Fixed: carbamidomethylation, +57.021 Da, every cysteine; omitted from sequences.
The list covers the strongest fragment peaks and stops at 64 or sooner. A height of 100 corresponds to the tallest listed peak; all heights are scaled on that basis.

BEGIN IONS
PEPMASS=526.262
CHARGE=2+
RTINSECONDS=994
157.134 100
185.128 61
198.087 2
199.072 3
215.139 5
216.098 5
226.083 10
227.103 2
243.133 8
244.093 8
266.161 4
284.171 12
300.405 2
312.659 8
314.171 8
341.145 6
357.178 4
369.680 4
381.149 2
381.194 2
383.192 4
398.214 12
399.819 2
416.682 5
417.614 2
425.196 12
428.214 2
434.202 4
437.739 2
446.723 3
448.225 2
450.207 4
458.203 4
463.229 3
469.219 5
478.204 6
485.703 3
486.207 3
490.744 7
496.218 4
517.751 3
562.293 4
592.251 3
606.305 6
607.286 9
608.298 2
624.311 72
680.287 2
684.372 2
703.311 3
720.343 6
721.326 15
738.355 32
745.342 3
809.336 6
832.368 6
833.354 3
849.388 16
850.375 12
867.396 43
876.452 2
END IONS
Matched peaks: y2 +HK = 284.171, y3 +N = 398.214, y5 +PE = 624.311, y5++ = 312.659, y6 +N = 738.355, y6++ = 369.680, y7 +E = 867.396, y7++ = 434.202, y8++ +L = 490.744, b2 +AL = 185.128, b3 +E = 314.171, b4 +N = 428.214, y2-H2O = 266.161, y5-H2O = 606.305, y5-NH3 = 607.286, y6-H2O = 720.343, y6-NH3 = 721.326, y7-H2O = 849.388, y7-NH3 = 850.375, y7-H2O++ = 425.196, a2 = 157.134, p-NH3++ = 517.751, int. LE-CO = 215.139, int. EN-CO = 216.098, int. EN-H2O = 226.083, int. PE = 227.103, int. LE = 243.133, int. EN = 244.093, int. ENP = 341.145, int. LEN = 357.178, int. PENH = 478.204
Putative peptide: ALENPENHK, probability 99%
Modifications: none; Molecular formula: C44H70N14O16; Monoisotopic mass: 1050.5094 Da; Share of listed intensity explained: 84%; Backbone bonds with an ion: 6 of 8; From protein: LL-diaminopimelate aminotransferase (dapL, O66630); Precursor neutral mass: 1050.509 Da; Residues whose order the peaks leave open: P5-E6, H8-K9

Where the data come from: The sample analysed here came from Aquifex aeolicus. Recorded for this sample: strain: VF5; material: cells; medium: SME mineral medium with thiosulfate under H2/CO2; time: late exponential phase; extract: total protein extract (5% SDS), S-Trap digestion. Proteins were proteolysed with trypsin. These are HCD spectra acquired on Q Exactive.